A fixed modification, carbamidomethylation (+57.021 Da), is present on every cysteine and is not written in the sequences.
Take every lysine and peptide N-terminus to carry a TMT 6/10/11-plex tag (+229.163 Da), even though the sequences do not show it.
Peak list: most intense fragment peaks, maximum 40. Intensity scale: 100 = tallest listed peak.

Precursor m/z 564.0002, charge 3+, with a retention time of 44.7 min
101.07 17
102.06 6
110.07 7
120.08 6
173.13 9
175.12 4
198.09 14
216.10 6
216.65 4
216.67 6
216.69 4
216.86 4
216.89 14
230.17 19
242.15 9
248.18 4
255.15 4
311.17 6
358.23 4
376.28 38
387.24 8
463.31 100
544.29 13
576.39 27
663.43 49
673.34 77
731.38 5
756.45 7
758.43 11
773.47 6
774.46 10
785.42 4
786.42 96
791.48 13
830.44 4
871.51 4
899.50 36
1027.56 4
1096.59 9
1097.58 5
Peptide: QGEELLQSLSK
How sure: 0.99
Other possibilities: n/a
Modifications: only the fixed ones
Precursor error: +4.3 ppm
Bond coverage: 9 of 10
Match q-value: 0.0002
Order taken from the database: G2-E3
Ions assigned: 101.07 (immonium Q) | 102.06 (immonium E) | 198.09 (int(QS-18)) | 216.10 (int(QS)) | 230.17 (cleaved tag) | 242.15 (int(LQ)) | 358.23 (b1) | 376.28 (y1) | 387.24 (y5-18(2+)) | 463.31 (y2) | 544.29 (b3) | 576.39 (y3) | 663.43 (y4) | 673.34 (b4) | 758.43 (a5) | 773.47 (y5-18) | 774.46 (y5-17) | 786.42 (b5) | 791.48 (y5) | 871.51 (a6) | 899.50 (b6) | 1027.56 (b7) | 1096.59 (b8-18) | 1097.58 (b8-17)

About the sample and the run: The sample was taken from Rattus norvegicus. Digestion: trypsin. Spectra from Q Exactive HF, fragmentation method HCD.